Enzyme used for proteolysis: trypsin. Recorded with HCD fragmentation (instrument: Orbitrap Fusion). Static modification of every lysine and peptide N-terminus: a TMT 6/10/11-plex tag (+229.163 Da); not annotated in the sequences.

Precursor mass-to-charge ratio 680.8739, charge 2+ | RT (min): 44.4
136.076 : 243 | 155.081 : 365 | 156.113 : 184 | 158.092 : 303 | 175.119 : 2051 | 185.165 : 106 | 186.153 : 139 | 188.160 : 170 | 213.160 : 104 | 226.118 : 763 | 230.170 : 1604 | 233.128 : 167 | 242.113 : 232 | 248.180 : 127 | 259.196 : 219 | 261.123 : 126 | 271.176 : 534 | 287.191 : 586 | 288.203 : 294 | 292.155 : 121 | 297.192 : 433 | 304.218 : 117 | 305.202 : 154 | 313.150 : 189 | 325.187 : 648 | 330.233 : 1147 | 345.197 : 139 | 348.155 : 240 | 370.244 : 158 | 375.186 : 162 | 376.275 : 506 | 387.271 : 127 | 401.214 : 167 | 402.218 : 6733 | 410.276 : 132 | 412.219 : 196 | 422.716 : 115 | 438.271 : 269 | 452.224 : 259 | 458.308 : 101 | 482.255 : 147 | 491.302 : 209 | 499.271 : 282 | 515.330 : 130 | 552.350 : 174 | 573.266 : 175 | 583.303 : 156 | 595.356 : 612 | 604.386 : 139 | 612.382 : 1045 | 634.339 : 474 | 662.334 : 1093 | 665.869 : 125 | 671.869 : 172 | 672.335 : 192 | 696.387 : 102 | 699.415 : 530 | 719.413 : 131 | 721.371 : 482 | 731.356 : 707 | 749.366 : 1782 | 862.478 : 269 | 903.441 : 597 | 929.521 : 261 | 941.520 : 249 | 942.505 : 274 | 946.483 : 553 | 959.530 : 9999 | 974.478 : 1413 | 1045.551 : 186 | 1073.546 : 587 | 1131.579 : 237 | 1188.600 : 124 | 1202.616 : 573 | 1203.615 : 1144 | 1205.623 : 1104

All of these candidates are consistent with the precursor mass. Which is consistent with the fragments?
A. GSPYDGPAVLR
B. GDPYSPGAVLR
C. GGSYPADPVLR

Candidate B, GDPYSPGAVLR.

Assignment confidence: 99%
Labelled peaks: 959.530 y9 | 402.218 b2 | 175.119 y1 | 749.366 b5 | 230.170 tag ion | 974.478 b8 | 662.334 b4 | 612.382 y6 | 226.118 internal PGA | 731.356 b5-H2O | 325.187 internal PGAV | 595.356 y6-NH3 | 903.441 b7 | 1073.546 b9 | 287.191 b1 | 946.483 a8 | 271.176 y2-NH3 | 699.415 y7 | 721.371 a5 | 634.339 a4 | 155.081 internal PG | 158.092 y1-NH3 | 288.203 y2 | 499.271 b3 | 942.505 y9-NH3 | 438.271 internal PGAVL | 862.478 y8 | 941.520 y9-H2O | 136.076 Y immonium | 348.155 internal PYS | 242.113 internal SPG | 259.196 a1 | 313.150 internal SPGA | 1045.551 a9 | 573.266 internal PYSPGA | 671.869 p-H2O 2+ | 233.128 internal PY-CO | 370.244 y3-NH3 | 515.330 y5 | 387.271 y3 | 261.123 internal PY | 185.165 internal VL-CO | 213.160 internal VL | 458.308 y4
Probable second peptide in the scan: DHTLM[Oxidation]NYAQDIDK (3+, m/z 680.02): 376.275 y1 | 482.255 b2 | 491.302 y2 | 583.303 b3 | 604.386 y3 | 696.387 b4 | 719.413 y4